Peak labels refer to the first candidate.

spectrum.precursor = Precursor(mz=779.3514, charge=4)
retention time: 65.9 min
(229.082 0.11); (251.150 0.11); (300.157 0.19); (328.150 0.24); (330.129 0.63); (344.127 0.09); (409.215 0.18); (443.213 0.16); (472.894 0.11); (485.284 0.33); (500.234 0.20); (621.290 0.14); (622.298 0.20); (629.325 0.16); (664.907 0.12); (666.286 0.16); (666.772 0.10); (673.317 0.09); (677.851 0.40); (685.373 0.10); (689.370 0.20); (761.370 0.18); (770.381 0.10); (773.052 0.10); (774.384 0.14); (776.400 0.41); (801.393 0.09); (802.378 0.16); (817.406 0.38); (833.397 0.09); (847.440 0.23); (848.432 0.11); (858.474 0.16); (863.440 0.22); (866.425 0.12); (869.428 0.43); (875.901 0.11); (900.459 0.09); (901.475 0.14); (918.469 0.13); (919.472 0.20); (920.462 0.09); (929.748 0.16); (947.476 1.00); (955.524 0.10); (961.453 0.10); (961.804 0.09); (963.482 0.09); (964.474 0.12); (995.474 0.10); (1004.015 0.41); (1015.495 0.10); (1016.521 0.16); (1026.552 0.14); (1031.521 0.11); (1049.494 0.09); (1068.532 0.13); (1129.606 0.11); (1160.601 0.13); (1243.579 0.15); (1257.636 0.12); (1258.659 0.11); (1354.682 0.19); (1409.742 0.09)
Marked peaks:
* 1026.55 = y9
* 802.38 = y14++
* 875.90 = y15++
* 929.75 = y25+++
* 229.08 = b2
* 328.15 = b3
* 300.16 = a3
Assignment: [Acetyl]-ADVLDLHEAGGEDFAM[Oxidation]DEDGDESIHKLK, 60% or another sequence or form, 40%
Measured neutral mass: 3113.376 Da

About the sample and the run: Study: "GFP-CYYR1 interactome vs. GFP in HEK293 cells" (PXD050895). Taxon: Homo sapiens. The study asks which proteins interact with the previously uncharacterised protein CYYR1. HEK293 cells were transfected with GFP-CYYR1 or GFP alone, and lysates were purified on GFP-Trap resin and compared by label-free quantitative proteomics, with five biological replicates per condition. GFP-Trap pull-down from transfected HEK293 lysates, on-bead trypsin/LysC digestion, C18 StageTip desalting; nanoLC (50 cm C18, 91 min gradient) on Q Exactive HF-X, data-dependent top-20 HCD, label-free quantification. enzyme=trypsin. How were the spectra acquired? On Q Exactive HF-X, using HCD.